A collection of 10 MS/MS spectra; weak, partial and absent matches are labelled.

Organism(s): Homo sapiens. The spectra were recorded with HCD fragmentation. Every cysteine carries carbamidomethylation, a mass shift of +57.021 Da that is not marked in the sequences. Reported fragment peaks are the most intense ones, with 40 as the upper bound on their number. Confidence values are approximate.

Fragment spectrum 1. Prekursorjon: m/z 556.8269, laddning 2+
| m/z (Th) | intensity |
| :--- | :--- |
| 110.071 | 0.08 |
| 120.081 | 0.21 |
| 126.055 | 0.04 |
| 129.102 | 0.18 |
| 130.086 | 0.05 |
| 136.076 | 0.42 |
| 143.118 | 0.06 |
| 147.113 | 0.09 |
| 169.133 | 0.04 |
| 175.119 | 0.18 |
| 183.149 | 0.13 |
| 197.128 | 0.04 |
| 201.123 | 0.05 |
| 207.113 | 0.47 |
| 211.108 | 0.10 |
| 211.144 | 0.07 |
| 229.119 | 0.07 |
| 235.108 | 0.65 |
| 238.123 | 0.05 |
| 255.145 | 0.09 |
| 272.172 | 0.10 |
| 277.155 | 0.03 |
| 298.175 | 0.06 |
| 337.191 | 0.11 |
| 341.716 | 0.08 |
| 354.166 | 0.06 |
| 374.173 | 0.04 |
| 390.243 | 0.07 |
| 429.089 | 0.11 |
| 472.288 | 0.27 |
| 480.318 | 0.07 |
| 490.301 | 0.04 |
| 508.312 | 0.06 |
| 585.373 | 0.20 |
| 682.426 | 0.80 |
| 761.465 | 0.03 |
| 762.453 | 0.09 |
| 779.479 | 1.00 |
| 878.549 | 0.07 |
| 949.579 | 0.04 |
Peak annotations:
m/z 175.119: y1
m/z 272.172: y2
m/z 472.288: y4
m/z 585.373: y5
m/z 682.426: y6
m/z 341.716: y6^2
m/z 779.479: y7
m/z 390.243: y7^2
m/z 878.549: y8
m/z 949.579: y9
m/z 235.108: b2
m/z 255.145: y2-17
m/z 761.465: y7-18
m/z 762.453: y7-17
m/z 207.113: a2
m/z 169.133: internal VP-28
m/z 183.149: internal PL-28
m/z 197.128: internal VP
m/z 201.123: internal LS
m/z 211.144: internal PL
m/z 298.175: internal PLS
m/z 508.312: internal PPLSL
m/z 136.076: imm(Y)
Peptide call: YAVPPLSLPR (confidence 0.99)
Precursor mass error: +0.2 ppm; From protein: Integrin alpha-IIb (ITGA2B, P08514); Protein's organism: Homo sapiens; Measured neutral mass: 1111.639 Da

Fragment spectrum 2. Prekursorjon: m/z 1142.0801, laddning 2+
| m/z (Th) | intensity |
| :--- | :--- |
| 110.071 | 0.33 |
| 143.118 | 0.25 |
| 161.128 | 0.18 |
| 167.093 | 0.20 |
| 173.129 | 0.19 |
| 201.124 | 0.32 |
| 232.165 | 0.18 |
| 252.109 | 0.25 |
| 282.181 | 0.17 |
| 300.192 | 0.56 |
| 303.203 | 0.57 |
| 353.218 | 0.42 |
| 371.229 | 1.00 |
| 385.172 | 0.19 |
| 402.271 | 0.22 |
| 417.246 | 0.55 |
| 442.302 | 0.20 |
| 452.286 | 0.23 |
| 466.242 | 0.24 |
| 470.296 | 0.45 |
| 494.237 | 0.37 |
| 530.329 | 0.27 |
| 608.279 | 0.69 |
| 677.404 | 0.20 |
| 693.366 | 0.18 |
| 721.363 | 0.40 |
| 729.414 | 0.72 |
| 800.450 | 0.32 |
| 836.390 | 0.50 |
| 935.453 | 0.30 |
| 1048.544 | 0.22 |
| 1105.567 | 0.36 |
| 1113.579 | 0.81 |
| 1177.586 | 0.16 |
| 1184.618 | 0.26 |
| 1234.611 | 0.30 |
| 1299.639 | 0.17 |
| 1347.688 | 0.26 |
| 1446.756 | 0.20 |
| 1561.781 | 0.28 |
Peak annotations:
m/z 303.203: y3
m/z 402.271: y4
m/z 729.414: y7
m/z 800.450: y8
m/z 1113.579: y11
m/z 1184.618: y12
m/z 1299.639: y13
m/z 201.124: b2
m/z 300.192: b3
m/z 371.229: b4
m/z 470.296: b5
m/z 282.181: b3-18
m/z 353.218: b4-18
m/z 452.286: b5-18
m/z 173.129: a2
m/z 442.302: a5
m/z 385.172: internal APSE
Peptide call: SLVAVIN(deam)SAQDAPSEAPTEVGVK (confidence 0.60) / SLVAVINSAQ(deam)DAPSEAPTEVGVK (confidence 0.25) / SLVAVINSAQDAPSEAPTEVGVK as its M+1 isotope (confidence 0.05)
From protein: Contactin-1 (CNTN1, Q12860); Protein's organism: Homo sapiens; Measured neutral mass: 2282.146 Da

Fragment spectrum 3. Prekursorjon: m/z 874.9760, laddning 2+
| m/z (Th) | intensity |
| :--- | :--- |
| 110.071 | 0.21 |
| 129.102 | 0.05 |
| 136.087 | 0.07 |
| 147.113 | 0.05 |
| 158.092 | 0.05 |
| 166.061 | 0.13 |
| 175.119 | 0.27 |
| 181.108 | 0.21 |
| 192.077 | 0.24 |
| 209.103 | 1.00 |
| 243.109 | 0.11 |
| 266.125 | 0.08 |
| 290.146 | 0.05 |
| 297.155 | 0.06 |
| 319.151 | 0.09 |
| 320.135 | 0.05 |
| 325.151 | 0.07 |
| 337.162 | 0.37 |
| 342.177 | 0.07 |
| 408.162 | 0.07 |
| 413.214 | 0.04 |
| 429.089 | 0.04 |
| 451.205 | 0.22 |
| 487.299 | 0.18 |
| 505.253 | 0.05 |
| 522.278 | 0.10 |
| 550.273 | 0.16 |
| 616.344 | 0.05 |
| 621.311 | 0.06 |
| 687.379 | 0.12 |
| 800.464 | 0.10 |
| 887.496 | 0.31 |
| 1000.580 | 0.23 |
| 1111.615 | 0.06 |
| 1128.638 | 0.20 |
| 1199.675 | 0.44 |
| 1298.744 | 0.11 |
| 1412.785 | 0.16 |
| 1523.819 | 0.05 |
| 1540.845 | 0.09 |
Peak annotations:
m/z 175.119: y1
m/z 487.299: y4
m/z 616.344: y5
m/z 687.379: y6
m/z 800.464: y7
m/z 887.496: y8
m/z 1000.580: y9
m/z 1128.638: y10
m/z 1199.675: y11
m/z 1298.744: y12
m/z 1412.785: y13
m/z 1540.845: y14
m/z 209.103: b2
m/z 337.162: b3
m/z 451.205: b4
m/z 550.273: b5
m/z 621.311: b6
m/z 158.092: y1-17
m/z 1111.615: y10-17
m/z 1523.819: y14-17
m/z 319.151: b3-18
m/z 320.135: b3-17
m/z 181.108: a2
m/z 522.278: a5
m/z 243.109: internal QN
m/z 266.125: internal HQ
m/z 342.177: internal QNV
m/z 413.214: internal QNVA
m/z 110.071: imm(H)
Peptide call: AHQNVAQLSLAEAQLR (confidence 0.99)
Precursor mass error: +2.6 ppm; From protein: Fermitin family homolog 3 (FERMT3, Q86UX7); Protein's organism: Homo sapiens; Measured neutral mass: 1747.937 Da

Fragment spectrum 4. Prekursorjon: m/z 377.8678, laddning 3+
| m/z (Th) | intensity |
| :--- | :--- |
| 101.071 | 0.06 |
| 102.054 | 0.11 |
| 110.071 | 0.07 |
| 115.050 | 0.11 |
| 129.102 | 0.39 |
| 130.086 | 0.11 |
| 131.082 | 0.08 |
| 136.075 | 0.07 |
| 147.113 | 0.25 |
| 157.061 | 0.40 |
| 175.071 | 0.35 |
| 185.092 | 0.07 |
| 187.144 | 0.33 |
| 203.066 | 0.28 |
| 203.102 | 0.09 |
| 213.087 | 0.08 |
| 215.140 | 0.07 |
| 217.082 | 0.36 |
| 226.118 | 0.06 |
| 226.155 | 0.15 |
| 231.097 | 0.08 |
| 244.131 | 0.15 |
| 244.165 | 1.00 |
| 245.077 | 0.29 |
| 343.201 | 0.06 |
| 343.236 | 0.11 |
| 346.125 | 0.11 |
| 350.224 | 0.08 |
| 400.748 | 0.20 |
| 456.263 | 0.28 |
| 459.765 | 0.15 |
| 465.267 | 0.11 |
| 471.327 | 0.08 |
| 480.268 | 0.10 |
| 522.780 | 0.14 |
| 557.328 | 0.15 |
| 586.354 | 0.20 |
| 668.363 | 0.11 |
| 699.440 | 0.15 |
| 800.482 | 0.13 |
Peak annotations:
m/z 147.113: y1
m/z 244.165: y2
m/z 343.236: y3
m/z 471.327: y4
m/z 586.354: y5
m/z 699.440: y6
m/z 350.224: y6^2
m/z 800.482: y7
m/z 400.748: y7^2
m/z 465.267: y8^2
m/z 522.780: y9^2
m/z 203.066: b2
m/z 129.102: y1-18
m/z 130.086: y1-17
m/z 226.155: y2-18
m/z 456.263: y8-18^2
m/z 175.071: a2
m/z 187.144: internal TL-28
m/z 203.102: internal ET-28
m/z 213.087: internal ET-18
m/z 215.140: internal TL
m/z 217.082: internal DE-28
m/z 231.097: internal ET
m/z 244.131: internal DK
m/z 245.077: internal DE
m/z 346.125: internal DET
m/z 102.054: imm(E)
Peptide call: SDETLDKVPK (confidence 0.99)
Precursor mass error: -0.3 ppm; From protein: Spondin-1 (SPON1, Q9HCB6); Protein's organism: Homo sapiens; Measured neutral mass: 1130.582 Da

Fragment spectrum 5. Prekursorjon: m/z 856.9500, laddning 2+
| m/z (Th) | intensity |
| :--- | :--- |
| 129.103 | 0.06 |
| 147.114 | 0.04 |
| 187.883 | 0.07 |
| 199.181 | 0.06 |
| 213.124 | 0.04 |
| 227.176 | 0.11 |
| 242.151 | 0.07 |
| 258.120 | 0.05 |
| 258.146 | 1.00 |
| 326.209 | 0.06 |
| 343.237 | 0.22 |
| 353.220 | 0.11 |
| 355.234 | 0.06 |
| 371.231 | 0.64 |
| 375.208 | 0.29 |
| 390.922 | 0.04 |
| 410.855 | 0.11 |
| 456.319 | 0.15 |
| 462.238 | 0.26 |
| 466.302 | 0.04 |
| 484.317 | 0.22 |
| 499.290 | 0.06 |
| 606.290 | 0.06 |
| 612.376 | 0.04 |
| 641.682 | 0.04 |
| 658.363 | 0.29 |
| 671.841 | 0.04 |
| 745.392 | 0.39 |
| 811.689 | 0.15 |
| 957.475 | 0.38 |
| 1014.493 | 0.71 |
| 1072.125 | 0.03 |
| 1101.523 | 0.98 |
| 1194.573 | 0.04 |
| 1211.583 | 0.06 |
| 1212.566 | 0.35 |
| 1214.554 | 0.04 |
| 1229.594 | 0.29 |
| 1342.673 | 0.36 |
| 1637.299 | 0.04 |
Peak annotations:
m/z 147.114: y1
m/z 375.208: y3
m/z 462.238: y4
m/z 658.363: y6
m/z 745.392: y7
m/z 957.475: y9
m/z 1014.493: y10
m/z 1101.523: y11
m/z 1229.594: y12
m/z 1342.673: y13
m/z 671.841: y13^2
m/z 258.146: b3
m/z 371.231: b4
m/z 484.317: b5
m/z 612.376: b6
m/z 129.103: y1-18
m/z 1211.583: y12-18
m/z 1212.566: y12-17
m/z 606.290: y12-18^2
m/z 353.220: b4-18
m/z 466.302: b5-18
m/z 343.237: a4
m/z 456.319: a5
m/z 199.181: internal II-28
m/z 227.176: internal II
m/z 242.151: internal LQ
m/z 355.234: internal ILQ
Peptide call: SGIILQSGPDSPVSPMK (confidence 0.99)
Precursor mass error: +2.3 ppm; From protein: Innate immunity activator protein (INAVA, Q3KP66); Protein's organism: Homo sapiens; Measured neutral mass: 1711.885 Da

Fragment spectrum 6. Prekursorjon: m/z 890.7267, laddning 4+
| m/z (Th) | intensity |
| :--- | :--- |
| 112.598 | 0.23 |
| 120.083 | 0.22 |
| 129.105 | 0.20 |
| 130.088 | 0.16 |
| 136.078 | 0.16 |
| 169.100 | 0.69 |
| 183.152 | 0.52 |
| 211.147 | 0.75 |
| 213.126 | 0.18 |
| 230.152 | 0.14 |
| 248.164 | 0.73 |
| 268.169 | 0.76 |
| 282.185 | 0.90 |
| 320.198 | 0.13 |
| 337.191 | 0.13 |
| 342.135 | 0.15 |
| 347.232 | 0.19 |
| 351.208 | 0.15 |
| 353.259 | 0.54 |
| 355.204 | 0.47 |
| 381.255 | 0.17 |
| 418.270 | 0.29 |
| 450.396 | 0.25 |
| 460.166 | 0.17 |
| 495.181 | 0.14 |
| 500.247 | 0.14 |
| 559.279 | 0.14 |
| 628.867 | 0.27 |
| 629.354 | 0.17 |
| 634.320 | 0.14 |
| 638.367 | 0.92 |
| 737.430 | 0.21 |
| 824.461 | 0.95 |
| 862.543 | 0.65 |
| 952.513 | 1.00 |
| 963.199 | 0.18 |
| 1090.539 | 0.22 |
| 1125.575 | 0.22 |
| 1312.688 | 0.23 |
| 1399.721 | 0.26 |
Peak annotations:
m/z 248.164: y2
m/z 347.232: y3
m/z 418.270: y4
m/z 737.430: y7
m/z 824.461: y8
m/z 952.513: y10
m/z 213.126: b2
m/z 129.105: y1-18
m/z 130.088: y1-17
m/z 230.152: y2-18
m/z 268.169: internal PAV
m/z 282.185: internal LPA
m/z 355.204: internal PAVS
m/z 381.255: internal LPAV
m/z 136.078: imm(Y)
Peptide call: (ac)-LGEGAEEKSIPTLISRLPAVSSVACGASVGYAVTK (confidence 0.60)
Measured neutral mass: 3558.878 Da

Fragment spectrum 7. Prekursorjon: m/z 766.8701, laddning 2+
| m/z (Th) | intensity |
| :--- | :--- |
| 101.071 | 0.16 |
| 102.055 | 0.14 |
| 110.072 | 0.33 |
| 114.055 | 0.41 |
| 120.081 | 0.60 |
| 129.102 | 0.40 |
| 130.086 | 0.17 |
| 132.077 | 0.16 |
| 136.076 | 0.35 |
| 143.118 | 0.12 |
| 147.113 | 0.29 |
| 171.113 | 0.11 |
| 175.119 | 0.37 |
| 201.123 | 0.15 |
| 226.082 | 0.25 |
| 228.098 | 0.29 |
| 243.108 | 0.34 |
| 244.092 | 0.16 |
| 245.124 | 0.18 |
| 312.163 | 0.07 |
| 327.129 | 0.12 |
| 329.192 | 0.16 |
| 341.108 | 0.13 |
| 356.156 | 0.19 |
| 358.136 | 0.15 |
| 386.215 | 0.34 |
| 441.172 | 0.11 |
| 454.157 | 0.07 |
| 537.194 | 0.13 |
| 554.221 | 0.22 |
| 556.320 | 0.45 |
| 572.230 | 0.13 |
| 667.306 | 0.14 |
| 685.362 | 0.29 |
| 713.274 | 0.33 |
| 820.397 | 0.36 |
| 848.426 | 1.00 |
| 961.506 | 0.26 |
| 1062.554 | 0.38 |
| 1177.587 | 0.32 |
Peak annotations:
m/z 175.119: y1
m/z 329.192: y3
m/z 386.215: y4
m/z 556.320: y6
m/z 685.362: y7
m/z 848.426: y8
m/z 961.506: y9
m/z 1062.554: y10
m/z 1177.587: y11
m/z 114.055: b1
m/z 228.098: b2
m/z 356.156: b3
m/z 572.230: b5
m/z 312.163: y3-17
m/z 454.157: b4-17
m/z 554.221: b5-18
m/z 667.306: b6-18
m/z 143.118: internal GI-28
m/z 171.113: internal GI
m/z 243.108: internal NQ
m/z 244.092: internal QD
m/z 358.136: internal NQD
m/z 101.071: imm(Q)
m/z 102.055: imm(E)
m/z 136.076: imm(Y)
Peptide call: (ac)-ANQDTIYEGIGGPR (confidence 0.99)
Precursor mass error: -0.7 ppm; From protein: Collagen alpha-1(V) chain (COL5A1, P20908); Protein's organism: Homo sapiens; Measured neutral mass: 1531.726 Da

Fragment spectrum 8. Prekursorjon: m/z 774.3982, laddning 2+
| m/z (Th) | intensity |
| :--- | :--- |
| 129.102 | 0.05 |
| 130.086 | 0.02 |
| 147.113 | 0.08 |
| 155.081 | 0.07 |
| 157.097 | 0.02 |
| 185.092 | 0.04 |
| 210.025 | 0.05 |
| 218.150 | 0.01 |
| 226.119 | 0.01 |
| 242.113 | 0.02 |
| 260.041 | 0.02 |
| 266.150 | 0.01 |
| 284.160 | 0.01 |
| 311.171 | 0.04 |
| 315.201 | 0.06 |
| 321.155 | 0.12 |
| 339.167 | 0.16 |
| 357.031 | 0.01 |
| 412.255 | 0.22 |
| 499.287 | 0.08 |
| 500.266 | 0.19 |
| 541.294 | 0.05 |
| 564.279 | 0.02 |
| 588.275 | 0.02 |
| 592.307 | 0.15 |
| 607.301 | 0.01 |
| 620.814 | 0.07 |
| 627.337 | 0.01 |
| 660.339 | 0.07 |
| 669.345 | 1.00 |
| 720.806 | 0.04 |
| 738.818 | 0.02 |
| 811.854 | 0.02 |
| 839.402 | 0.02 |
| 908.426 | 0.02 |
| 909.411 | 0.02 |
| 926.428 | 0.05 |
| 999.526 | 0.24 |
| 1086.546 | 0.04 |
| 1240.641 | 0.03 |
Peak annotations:
m/z 147.113: y1
m/z 218.150: y2
m/z 315.201: y3
m/z 412.255: y4
m/z 499.287: y5
m/z 627.337: y6
m/z 999.526: y9
m/z 500.266: y9^2
m/z 1086.546: y10
m/z 592.307: y11^2
m/z 1240.641: y12
m/z 620.814: y12^2
m/z 669.345: y13^2
m/z 129.102: y1-18
m/z 130.086: y1-17
m/z 660.339: y13-18^2
m/z 155.081: internal PG
m/z 157.097: internal PS-28
m/z 185.092: internal PS
m/z 226.119: internal PQ
m/z 242.113: internal GPS
m/z 266.150: internal PPA
m/z 339.167: internal PGPS
m/z 564.279: internal PGPSPQ
m/z 588.275: internal PQFQS
Peptide call: (pyro)-QVPGPSPQFQSPPAK (confidence 0.99)
Precursor mass error: +2.5 ppm; From protein: Breast cancer anti-estrogen resistance protein 1 (BCAR1, P56945); Protein's organism: Homo sapiens; Measured neutral mass: 1546.782 Da

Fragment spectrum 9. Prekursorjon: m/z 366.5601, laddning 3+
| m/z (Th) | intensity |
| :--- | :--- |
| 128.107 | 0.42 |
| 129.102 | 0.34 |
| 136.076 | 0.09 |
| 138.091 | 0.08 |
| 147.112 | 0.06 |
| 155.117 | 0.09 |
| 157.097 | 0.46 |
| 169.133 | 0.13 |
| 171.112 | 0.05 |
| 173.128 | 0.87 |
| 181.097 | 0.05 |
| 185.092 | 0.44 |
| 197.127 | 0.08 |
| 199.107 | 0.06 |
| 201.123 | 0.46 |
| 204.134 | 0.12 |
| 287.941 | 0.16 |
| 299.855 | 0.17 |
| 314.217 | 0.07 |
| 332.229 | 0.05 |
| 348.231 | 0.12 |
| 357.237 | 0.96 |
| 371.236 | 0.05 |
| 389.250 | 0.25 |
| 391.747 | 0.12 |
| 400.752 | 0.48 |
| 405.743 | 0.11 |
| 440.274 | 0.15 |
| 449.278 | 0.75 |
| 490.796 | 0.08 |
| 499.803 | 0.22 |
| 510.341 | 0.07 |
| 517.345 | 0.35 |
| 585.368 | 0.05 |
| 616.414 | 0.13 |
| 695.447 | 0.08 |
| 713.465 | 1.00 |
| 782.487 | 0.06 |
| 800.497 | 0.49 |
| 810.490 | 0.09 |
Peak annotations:
m/z 147.112: y1
m/z 204.134: y2
m/z 332.229: y3
m/z 389.250: y4
m/z 517.345: y5
m/z 616.414: y6
m/z 713.465: y7
m/z 357.237: y7^2
m/z 800.497: y8
m/z 400.752: y8^2
m/z 449.278: y9^2
m/z 299.855: y9^3
m/z 499.803: y10^2
m/z 201.123: b2
m/z 129.102: y1-18
m/z 314.217: y3-18
m/z 782.487: y8-18
m/z 391.747: y8-18^2
m/z 440.274: y9-18^2
m/z 490.796: y10-18^2
m/z 173.128: a2
m/z 157.097: internal PS-28
m/z 169.133: internal PV-28
m/z 171.112: internal TP-28
m/z 181.097: internal TP-18
m/z 185.092: internal PS
m/z 197.127: internal PV
m/z 199.107: internal TP
m/z 510.341: internal PVKGK
Peptide call: VTPSPVKGKGK (confidence 0.99)
Precursor mass error: -1.8 ppm; From protein: Nuclear ubiquitous casein and cyclin-dependent kinase substrate 1 (NUCKS1, Q9H1E3); Protein's organism: Homo sapiens; Measured neutral mass: 1096.658 Da

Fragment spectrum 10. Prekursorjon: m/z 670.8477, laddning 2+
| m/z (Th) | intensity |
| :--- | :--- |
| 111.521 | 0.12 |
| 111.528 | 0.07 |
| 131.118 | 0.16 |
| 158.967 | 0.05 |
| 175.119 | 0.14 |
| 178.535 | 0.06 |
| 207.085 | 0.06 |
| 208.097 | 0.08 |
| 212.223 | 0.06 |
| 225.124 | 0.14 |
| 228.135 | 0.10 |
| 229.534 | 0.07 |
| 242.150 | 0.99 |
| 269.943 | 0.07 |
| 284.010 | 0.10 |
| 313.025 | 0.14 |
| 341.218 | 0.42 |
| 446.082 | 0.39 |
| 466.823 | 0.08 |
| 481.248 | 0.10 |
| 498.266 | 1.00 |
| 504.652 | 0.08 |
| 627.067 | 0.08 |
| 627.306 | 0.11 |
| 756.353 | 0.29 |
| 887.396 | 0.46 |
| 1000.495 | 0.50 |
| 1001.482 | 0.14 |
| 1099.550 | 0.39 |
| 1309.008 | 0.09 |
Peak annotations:
m/z 175.119: y1
m/z 498.266: y4
m/z 627.306: y5
m/z 756.353: y6
m/z 887.396: y7
m/z 1099.550: y9
m/z 242.150: b2
m/z 341.218: b3
m/z 481.248: y4-17
m/z 225.124: b2-17
m/z 228.135: internal QV
Peptide call: LQVLMEEPPER (confidence 0.99)
Precursor mass error: +0.2 ppm; From protein: Sodium channel regulatory subunit beta-2 (SCN2B, O60939); Protein's organism: Homo sapiens; Measured neutral mass: 1339.681 Da